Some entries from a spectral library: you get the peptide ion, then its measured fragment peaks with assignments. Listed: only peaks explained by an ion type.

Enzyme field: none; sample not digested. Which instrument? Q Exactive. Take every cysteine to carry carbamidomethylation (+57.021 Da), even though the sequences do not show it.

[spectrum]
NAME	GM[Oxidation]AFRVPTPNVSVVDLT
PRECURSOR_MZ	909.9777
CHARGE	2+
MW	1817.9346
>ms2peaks
ion 159.113: 155 <int(VS-CO)>
ion 187.108: 282 <int(VS)>
ion 199.108: 71 <int(PT)>
ion 205.064: 157 <b2>
ion 212.103: 586 <b3-CH4SO>
ion 215.103: 71 <int(VD)>
ion 215.139: 158 <y2-H2O>
ion 286.176: 121 <int(VSV)>
ion 311.171: 377 <int(PNV)>
ion 314.172: 147 <int(VVD)>
ion 328.186: 74 <int(VDL)>
ion 330.166: 219 <y3-H2O>
ion 398.204: 202 <int(PNVS)>
ion 401.204: 180 <int(SVVD)>
ion 429.234: 144 <y4-H2O>
ion 509.272: 234 <int(PTPNV)>
ion 515.273: 142 <b5-CH4SO>
ion 544.273: 187 <b10^2>
ion 579.273: 211 <b5>
ion 593.806: 507 <b11^2>
ion 628.317: 793 <b12-H2O^2>
ion 637.322: 292 <b12^2>
ion 650.345: 248 <a6>
ion 677.852: 207 <b13-H2O^2>
ion 678.343: 669 <b6>
ion 686.856: 78 <b13^2>
ion 812.440: 236 <b8-CH4SO>
ion 858.430: 198 <b8-H2O>
ion 876.440: 1000 <b8>
ion 943.507: 77 <y9>
ion 1023.537: 140 <b10-CH4SO>
ion 1087.538: 310 <b10>
ion 1122.607: 170 <b11-CH4SO>
ion 1158.612: 230 <a11>
ion 1186.607: 381 <b11>
ion 1209.640: 158 <b12-CH4SO>
ion 1255.633: 260 <b12-H2O>
ion 1273.647: 157 <b12>
ion 1308.713: 149 <b13-CH4SO>
ion 1344.709: 181 <a13>
ion 1372.714: 281 <b13>
ion 1586.802: 168 <b15>
Estimated confidence: 99%